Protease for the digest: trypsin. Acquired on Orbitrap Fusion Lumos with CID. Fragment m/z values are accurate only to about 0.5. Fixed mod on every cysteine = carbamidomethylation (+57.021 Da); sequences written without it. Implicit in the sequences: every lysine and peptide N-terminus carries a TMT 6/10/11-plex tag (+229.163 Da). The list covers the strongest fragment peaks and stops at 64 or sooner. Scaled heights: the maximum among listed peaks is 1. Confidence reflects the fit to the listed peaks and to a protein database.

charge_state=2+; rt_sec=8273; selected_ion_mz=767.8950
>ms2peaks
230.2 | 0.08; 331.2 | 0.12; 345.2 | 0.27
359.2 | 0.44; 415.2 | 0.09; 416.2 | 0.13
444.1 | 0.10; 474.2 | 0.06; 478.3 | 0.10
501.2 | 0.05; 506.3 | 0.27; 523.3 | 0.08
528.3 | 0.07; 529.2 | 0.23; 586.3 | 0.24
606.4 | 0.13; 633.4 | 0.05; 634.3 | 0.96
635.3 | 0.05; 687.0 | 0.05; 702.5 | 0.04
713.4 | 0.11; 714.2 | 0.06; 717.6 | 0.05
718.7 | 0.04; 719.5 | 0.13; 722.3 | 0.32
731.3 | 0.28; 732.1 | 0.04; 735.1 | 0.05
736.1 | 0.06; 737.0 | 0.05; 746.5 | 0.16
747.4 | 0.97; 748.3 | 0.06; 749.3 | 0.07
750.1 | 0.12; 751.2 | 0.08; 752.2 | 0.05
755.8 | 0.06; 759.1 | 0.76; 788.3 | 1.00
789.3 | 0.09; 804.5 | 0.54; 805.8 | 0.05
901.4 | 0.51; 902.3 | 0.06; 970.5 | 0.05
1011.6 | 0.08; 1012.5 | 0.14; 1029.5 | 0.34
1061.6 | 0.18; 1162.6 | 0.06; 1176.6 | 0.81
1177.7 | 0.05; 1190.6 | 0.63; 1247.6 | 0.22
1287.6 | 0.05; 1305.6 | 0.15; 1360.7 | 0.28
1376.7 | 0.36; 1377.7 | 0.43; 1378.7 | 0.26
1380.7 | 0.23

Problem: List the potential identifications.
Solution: EFQIGPCEGIR, very high, 99%

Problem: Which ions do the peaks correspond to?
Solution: a1 331.2, y3 345.2, b1 359.2, y4 474.2, a2 478.3, b2 506.3, a3 606.4, b3 or y5 634.3, y6-H2O 713.4, a4 719.5, y6 731.3, y6 iso1 732.1, b4 747.4, b4 iso1 748.3, prec-H2O(2+) 759.1, y7 788.3, y7 iso1 789.3, b5 804.5, y8 901.4, y8 iso1 902.3, y9-H2O 1011.6, y9-NH3 1012.5, y9 1029.5, b7 1061.6, a8 1162.6, y10 1176.6, y10 iso1 1177.7, b8 1190.6, b9 1247.6, b10 1360.7

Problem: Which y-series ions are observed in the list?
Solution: y3, y4, y6, y7, y8, y9 and y10.

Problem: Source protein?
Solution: Glutamine synthetase (Glul, P09606), residues 203 to 213.

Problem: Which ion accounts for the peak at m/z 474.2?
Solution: m/z 474.2 is identified as y4, representing the last 4 residues (EGIR), charge 1+.